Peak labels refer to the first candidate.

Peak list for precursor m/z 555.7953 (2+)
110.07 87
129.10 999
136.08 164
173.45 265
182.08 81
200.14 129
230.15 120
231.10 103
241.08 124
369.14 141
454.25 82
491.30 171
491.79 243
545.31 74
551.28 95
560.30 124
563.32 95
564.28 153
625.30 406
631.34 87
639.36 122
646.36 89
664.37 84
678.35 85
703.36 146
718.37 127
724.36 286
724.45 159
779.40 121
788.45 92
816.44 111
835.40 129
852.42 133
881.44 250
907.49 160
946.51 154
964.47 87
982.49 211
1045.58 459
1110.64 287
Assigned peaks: 560.30 [y5], 631.34 [y6 +A], 718.37 [y7 +S], 881.44 [y8 +Y], 982.49 [y9 +T], 230.15 [b2 +KT], 551.28 [b5 +YSA], 907.49 [b8 +KLD], 454.25 [b8^2], 964.47 [y9-18], 136.08 [Imm-Y]
ID: KTYSAKLDNA, probability 95%; or KTYSALKDNA, probability 5%
The peaks leave doubt about the order of one residue pair.
Mods: none
Mass error: +3.9 ppm
Cleavages seen: 6 of 9
Source protein: Prelamin-A/C (LMNA, P02545)
Species: Homo sapiens
Neutral mass: 1109.576 Da
Stretches of unproven order: K6-D8, N9-A10

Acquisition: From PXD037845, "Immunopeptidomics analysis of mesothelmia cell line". The sample was obtained from Homo sapiens. A protease was not used on the sample before the peptides were measured. MS instrument: Orbitrap Fusion.